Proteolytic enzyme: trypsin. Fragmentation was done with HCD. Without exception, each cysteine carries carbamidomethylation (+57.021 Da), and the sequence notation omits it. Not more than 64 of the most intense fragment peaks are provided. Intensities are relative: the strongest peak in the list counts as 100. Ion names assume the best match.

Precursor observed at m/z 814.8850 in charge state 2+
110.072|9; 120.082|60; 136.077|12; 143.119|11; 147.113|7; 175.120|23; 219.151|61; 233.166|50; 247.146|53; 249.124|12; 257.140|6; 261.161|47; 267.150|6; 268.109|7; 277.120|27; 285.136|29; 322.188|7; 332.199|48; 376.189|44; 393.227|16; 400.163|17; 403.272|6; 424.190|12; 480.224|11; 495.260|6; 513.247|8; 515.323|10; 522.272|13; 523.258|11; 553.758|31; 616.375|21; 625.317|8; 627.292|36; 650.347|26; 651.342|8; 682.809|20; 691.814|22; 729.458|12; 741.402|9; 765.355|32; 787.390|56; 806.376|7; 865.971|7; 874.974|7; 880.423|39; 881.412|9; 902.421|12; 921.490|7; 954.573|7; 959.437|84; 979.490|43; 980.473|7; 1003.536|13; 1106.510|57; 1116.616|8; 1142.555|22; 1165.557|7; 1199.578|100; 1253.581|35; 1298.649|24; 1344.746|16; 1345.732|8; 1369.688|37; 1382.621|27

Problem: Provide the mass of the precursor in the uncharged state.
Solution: Neutral mass: 1627.755 Da; formula: (m/z − 1.00728) × 2.

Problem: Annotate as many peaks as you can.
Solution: 959.437: y8 | 219.151: a2 | 120.082: imm(F) | 1106.510: y9 | 787.390: y6 | 247.146: b2 | 376.189: b3 | 627.292: y10(2+) | 1253.581: y10 | 765.355: y12(2+) | 553.758: y9(2+) | 1382.621: y11 | 277.120: int(FE) | 175.120: y1 | 691.814: y11(2+) | 682.809: y11-H2O(2+) | 393.227: y3 | 522.272: y4 | 249.124: int(FE-CO) | 424.190: int(FEF) | 902.421: y7 | 523.258: b4 | 480.224: y8(2+) | 110.072: imm(H) | 806.376: precursor-NH3(2+) | 322.188: y2 | 495.260: a4

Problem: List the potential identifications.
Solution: VFEFFGDHQEAFR
Estimated probability: 99%
Next best: none

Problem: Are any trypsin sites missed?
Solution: None.

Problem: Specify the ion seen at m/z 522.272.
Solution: The peak at m/z 522.272 is assigned to y4, which represents the last 4 residues (EAFR), charge 1+.